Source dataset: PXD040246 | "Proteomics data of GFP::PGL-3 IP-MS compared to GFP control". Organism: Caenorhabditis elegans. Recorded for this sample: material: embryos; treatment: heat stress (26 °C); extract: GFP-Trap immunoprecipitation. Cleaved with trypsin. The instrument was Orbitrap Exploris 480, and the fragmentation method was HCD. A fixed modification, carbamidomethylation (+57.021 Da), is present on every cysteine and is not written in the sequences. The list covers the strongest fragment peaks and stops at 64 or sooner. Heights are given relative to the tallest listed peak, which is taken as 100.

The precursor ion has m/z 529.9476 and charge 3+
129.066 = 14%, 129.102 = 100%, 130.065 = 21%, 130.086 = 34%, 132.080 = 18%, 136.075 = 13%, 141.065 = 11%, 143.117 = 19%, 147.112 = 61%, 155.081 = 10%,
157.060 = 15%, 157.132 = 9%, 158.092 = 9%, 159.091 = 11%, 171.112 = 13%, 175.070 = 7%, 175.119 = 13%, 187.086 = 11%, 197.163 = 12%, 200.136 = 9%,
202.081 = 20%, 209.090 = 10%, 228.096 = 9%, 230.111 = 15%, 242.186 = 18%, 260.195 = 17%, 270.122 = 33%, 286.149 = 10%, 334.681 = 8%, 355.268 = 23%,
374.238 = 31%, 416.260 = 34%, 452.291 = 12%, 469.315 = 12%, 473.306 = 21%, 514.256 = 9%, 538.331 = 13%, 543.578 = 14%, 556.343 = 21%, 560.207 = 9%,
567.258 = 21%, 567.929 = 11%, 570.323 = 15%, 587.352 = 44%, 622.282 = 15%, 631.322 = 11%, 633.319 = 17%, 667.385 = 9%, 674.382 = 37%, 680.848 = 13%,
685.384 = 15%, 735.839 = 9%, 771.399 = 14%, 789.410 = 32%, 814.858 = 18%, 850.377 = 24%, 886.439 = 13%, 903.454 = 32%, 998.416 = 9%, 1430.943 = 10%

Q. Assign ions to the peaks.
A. y1+ +K 147.112, y2+ +L 260.195, y3+ +N 374.238, y4+ +V 473.306, y5+ +N 587.352, y6+ +S 674.382, y7+ +D 789.410, y8+ +N 903.454, b2+ +KI 242.186, b3+ +I 355.268, b4+ +N 469.315, b5+ +S 556.343, b6+ +E 685.384, y1-H2O+ 129.102, y1-NH3+ 130.086, y5-NH3+ 570.323, y7-H2O+ 771.399, b5-H2O+ 538.331, b6-NH3++ 334.681, NS internal 202.081

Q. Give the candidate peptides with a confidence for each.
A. KIINSENDSNVNLK (confident, 99%)

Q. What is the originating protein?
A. T-complex protein 1 subunit delta (cct-4, P47208), residues 192 to 205.

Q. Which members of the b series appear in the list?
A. b2, b3, b4, b5 and b6.

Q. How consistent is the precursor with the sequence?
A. The calculated m/z is 529.9494, so the error is -3.4 ppm.